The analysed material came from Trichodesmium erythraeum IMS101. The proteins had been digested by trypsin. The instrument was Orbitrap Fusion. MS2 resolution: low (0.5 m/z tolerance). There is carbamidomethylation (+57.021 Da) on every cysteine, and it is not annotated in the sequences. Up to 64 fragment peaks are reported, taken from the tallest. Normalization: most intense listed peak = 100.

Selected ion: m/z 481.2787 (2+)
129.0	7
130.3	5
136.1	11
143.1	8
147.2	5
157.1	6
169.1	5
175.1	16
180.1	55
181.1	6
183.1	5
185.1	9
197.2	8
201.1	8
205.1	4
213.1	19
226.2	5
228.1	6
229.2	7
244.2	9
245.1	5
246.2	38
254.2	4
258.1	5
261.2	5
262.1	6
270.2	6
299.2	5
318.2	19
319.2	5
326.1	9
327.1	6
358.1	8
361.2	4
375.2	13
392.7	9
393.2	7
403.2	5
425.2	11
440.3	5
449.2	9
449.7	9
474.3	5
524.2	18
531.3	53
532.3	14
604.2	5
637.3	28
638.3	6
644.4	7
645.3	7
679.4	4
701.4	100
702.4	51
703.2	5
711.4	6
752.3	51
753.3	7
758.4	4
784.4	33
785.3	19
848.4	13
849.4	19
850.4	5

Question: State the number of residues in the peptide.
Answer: It contains 9 residues.

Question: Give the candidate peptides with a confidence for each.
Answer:
1. IM[+15.9949]GLGVISR (0.99)

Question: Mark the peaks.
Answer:
- 157.1: y1-H2O
- 175.1: y1
- 244.2: y2-H2O
- 261.2: b2
- 262.1: y2
- 318.2: b3
- 358.1: y3-NH3
- 375.2: y3
- 403.2: a4
- 425.2: y8 2+
- 474.3: y4
- 531.3: y5
- 532.3: y5 13C
- 644.4: y6
- 701.4: y7
- 702.4: y7 13C
- 848.4: y8

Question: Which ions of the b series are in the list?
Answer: b2 and b3.

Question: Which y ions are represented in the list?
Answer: y1, y2, y3, y4, y5, y6, y7 and y8.

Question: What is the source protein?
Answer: NAD(P)H-quinone oxidoreductase subunit H (ndhH, Q10VG2), residues 204 to 212.